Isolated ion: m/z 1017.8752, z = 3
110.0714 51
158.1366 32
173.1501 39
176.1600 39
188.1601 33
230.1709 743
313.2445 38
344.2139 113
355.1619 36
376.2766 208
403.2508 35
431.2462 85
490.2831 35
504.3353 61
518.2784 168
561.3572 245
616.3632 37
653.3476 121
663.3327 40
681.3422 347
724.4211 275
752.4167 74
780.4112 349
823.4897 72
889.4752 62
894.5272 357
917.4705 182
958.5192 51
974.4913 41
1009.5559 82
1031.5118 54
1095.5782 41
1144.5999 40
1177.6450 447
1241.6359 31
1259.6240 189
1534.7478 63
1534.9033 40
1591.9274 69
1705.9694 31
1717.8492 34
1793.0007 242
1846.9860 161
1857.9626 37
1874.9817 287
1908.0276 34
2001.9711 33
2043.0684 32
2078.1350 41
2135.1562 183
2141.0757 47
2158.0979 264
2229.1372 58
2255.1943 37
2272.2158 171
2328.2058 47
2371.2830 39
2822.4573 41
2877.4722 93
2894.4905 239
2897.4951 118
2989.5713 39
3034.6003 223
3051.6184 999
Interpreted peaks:
ion	m/z
prec	3051.6184
whole tag	230.1709
y9	1177.6450
y6	894.5272
b5	780.4112
b4	681.3422
b14	1874.9817
y4	724.4211
b17	2158.0979
y3	561.3572
y13	1793.0007
y1	376.2766
b10	1259.6240
y17	2135.1562
b6	917.4705
y18	2272.2158
b3	518.2784
a14	1846.9860
a4	653.3476
b1	344.2139
b2	431.2462
y7	1009.5559
a5	752.4167
y5	823.4897
y11	1591.9274
a6	889.4752
y2	504.3353
b18	2229.1372
b8	1031.5118
immonium H	110.0714
b17-NH3	2141.0757
b19	2328.2058
y16	2078.1350
b7	974.4913
b4-H2O	663.3327
y10	1534.9033
b9	1144.5999
y19	2371.2830
internal SNGK[TMT6plex]	616.3632
y18-NH3	2255.1943
b14-NH3	1857.9626
internal PADA	355.1619
a3	490.2831
a2	403.2508
y14	1908.0276
b16	2043.0684
y12	1705.9694
Shortlist:
* [TMT6plex]-NSSYVHGGLDSNGK[TMT6plex]PADAVYGQK[TMT6plex] | confident, 99%
Elemental formula: C125[13C]12H214N33[15N]3O42
Calculated mass: 3050.6030 Da
Intensity explained: 86%
Cleavages seen: 21 of 22
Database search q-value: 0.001
From protein: Ras GTPase-activating protein-binding protein 1 (G3BP1, Q13283)
Location: 37-59
Species: Homo sapiens
Neutral mass: 3050.604 Da
Order not shown by the fragments: P15-A16

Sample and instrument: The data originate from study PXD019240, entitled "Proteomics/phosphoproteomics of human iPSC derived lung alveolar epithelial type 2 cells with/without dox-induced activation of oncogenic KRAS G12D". Biological source: Homo sapiens. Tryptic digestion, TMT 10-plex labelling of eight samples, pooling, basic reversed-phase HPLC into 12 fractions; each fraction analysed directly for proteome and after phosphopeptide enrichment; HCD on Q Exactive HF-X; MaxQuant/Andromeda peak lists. Proteins were subjected to digestion with trypsin. Mass spectrometer used: Q Exactive HF-X. Note that fragments of known charge are reported as if singly charged.